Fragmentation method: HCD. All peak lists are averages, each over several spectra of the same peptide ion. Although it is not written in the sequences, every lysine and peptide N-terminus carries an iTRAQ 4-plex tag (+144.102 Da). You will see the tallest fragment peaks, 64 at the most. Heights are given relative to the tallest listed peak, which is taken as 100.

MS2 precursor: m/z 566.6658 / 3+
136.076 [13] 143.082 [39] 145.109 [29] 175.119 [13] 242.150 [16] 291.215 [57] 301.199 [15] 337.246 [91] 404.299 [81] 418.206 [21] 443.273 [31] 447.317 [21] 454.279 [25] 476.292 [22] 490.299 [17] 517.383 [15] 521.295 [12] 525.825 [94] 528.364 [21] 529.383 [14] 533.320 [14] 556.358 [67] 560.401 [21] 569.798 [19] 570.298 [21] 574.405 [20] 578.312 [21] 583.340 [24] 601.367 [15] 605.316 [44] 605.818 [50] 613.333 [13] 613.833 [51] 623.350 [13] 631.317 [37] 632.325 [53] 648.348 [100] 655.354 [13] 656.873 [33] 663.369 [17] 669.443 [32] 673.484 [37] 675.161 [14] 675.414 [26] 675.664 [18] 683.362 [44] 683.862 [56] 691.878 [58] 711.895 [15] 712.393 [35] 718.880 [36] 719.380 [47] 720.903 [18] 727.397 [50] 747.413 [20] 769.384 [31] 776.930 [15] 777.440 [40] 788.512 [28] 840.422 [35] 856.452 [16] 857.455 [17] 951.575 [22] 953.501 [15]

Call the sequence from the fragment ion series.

Neutral mass 1696.976 Da (precursor m/z 566.6658, 3+).

y ladder (C-terminus first), start = water + proton (19.018):
y1 175.119: +156.101 = R
y2 447.317: +272.198 = K(+144.10)
y3 560.401: +113.084 = L/I
y4 673.484: +113.083 = L/I
y5 788.512: +115.028 = D
y6 951.575: +163.063 = Y
Mass difference, last y ion to MH+: 746.41 = unidentified residues

b ladder as read from the N-terminus, with a proton (1.007) as the base:
b? 533.320: +532.313 = unidentified residues
b? 648.348: +115.028 = D
b? 747.413: +99.065 = V

These singly charged ions give only part of the sequence: (532.313 Da)DVYDLLKR. L is written for L/I.

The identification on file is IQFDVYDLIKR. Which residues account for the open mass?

[iTRAQ4plex]-IQF accounts for the 532.313 gap (calc. 532.313).
Total: 1696.976 Da calculated, 1696.976 Da from the precursor.

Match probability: 99%
What each peak is:
136.076,immonium Y
145.109,cleaved tag
175.119,y1
337.246,y4^2
447.317,y2
476.292,y6^2
525.825,y7^2
533.320,b3
560.401,y3
583.340,y8^2
631.317,b4-NH3
648.348,b4
656.873,y9^2
673.484,y4
711.895,y10-H2O^2
712.393,y10-NH3^2
720.903,y10^2
747.413,b5
788.512,y5
951.575,y6